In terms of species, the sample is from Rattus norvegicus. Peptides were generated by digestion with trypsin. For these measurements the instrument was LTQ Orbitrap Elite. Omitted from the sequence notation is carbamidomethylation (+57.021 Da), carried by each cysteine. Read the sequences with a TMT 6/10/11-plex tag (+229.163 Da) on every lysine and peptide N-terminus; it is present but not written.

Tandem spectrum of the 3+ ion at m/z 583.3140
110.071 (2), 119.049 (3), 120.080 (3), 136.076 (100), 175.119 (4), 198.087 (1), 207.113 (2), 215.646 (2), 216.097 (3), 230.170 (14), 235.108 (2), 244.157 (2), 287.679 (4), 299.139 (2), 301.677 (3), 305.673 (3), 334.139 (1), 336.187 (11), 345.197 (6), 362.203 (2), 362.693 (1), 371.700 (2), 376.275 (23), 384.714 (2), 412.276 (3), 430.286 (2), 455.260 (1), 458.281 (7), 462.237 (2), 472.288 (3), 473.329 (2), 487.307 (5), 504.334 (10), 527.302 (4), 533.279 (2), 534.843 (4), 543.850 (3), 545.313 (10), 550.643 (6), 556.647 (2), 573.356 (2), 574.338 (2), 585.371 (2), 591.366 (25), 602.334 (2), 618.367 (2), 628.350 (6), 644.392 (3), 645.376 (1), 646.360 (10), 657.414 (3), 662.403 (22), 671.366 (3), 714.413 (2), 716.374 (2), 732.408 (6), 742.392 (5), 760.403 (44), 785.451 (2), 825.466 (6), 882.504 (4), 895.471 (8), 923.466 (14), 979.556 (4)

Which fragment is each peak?
376.275 (y(1)+ +K), 504.334 (y(2)+ +Q), 591.366 (y(3)+ +S), 662.403 (y(4)+ +A), 825.466 (y(5)+ +Y), 345.197 (b(1)+ +D), 458.281 (b(2)+ +I), 545.313 (b(3)+ +S), 646.360 (b(4)+ +T), 760.403 (b(5)+ +N), 923.466 (b(6)+ +Y), 487.307 (y(2)-NH3+), 244.157 (y(2)-NH3++), 573.356 (y(3)-H2O+), 574.338 (y(3)-NH3+), 644.392 (y(4)-H2O+), 645.376 (y(4)-NH3+), 527.302 (b(3)-H2O+), 628.350 (b(4)-H2O+), 742.392 (b(5)-H2O+), 430.286 (a(2)+), 618.367 (a(4)+), 732.408 (a(5)+), 895.471 (a(6)+), 198.087 (int TN-H2O), 207.113 (int YA-CO), 216.097 (int TN), 235.108 (int YA), 136.076 (Imm-Y), 230.170 (whole tag)

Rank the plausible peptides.
DISTNYYASQK
Estimated probability: 99%
Could also be: n/a

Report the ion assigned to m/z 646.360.
Peak at m/z 646.360, assigned b(4)+: the first 4 residues (DIST), charge 1+.

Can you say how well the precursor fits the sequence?
m/z calculated: 583.3137. Resulting error: +0.4 ppm.